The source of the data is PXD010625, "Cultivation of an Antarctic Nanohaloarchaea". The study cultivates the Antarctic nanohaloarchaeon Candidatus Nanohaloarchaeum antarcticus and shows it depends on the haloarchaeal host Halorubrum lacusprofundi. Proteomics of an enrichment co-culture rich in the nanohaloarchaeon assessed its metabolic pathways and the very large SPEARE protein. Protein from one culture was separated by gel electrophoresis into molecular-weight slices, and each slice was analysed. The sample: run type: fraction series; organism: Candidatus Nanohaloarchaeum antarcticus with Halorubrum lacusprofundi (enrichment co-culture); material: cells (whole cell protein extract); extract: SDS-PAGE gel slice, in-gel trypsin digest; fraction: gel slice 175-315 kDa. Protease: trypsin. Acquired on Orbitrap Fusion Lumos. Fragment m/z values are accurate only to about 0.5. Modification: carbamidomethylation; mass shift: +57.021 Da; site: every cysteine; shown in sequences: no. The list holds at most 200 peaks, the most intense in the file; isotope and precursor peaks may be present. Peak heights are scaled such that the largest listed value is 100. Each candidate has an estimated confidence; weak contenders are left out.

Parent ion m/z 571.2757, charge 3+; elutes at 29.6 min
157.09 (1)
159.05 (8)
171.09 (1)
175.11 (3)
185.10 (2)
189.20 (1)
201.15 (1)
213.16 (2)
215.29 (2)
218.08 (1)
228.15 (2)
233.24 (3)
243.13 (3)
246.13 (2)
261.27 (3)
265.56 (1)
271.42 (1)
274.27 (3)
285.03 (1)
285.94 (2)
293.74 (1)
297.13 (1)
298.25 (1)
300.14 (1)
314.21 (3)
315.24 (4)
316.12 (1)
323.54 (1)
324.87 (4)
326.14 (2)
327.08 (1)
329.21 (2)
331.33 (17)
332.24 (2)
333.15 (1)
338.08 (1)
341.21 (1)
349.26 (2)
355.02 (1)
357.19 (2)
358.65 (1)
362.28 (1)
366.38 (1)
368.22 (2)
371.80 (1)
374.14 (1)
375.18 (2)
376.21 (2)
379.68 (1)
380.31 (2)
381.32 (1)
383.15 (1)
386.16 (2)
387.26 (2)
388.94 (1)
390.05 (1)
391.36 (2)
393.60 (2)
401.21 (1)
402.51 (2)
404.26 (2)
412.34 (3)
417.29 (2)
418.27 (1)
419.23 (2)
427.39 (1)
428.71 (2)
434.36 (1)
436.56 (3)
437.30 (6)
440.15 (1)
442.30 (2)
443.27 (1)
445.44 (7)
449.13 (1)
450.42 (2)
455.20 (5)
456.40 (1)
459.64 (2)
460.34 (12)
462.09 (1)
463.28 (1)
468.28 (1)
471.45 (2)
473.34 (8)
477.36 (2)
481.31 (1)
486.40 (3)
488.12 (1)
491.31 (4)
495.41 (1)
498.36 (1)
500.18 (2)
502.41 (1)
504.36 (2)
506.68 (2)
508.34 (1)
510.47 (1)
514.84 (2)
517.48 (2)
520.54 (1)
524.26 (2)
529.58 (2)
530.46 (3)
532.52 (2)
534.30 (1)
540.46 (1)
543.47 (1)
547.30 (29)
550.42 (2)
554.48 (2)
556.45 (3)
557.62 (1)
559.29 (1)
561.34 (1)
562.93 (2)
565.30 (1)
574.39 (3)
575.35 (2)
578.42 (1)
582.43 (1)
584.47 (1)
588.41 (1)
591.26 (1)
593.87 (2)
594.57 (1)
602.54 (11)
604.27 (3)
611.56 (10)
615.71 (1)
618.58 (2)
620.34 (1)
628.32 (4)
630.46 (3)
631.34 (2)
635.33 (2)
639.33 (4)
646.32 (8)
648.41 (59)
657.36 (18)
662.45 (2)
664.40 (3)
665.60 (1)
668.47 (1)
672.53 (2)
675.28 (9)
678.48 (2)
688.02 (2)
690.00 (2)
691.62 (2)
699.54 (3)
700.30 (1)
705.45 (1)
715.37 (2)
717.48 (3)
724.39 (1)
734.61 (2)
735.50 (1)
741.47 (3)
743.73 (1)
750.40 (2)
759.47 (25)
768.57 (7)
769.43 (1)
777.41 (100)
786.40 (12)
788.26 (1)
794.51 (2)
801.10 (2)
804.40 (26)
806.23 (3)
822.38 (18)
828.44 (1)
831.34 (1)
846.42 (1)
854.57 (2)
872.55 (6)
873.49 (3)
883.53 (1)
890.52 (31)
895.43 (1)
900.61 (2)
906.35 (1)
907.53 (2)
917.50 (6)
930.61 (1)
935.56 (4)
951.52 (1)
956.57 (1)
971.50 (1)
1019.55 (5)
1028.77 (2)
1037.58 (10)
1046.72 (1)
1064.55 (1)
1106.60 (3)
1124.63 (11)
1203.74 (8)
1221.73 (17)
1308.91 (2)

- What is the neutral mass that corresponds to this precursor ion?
  Taking the proton mass 1.00728 off the m/z and then multiplying by 3 gives 1710.805 Da.

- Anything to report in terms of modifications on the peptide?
  None.

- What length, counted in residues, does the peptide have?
  17 residues.

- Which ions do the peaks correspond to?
  b2 159.05, y1 175.11, b3-H2O 228.15, b3 246.13, y2 274.27, y3-NH3 314.21, y3 331.33, y4 460.34, b6-H2O 473.34, b6 491.31, y5 547.30, y11-H2O++ 602.54, y11++ 611.56, y6-H2O 630.46, y6-H2O M+1 631.34, y6 648.41, b8-H2O 657.36, b8 675.28, y7-H2O 759.47, y7 777.41, b9 822.38, y8-H2O 872.55, y8 890.52, b10-H2O 917.50, b10 935.56, y9-H2O 1019.55, y9 1037.58, y10-H2O 1106.60, y10 1124.63, y11 1221.73

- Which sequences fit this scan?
  SASGTSPSFIETSEGVR (prob. 0.99)

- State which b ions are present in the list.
  b2, b3, b6, b8, b9 and b10.

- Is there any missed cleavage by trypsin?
  None present.

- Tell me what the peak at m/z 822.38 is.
  m/z 822.38, ion b9, the first 9 residues (SASGTSPSF), charge 1+.

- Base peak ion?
  The peak at m/z 777.41 is the ion y7, which here means the last 7 residues (ETSEGVR), charge 1+.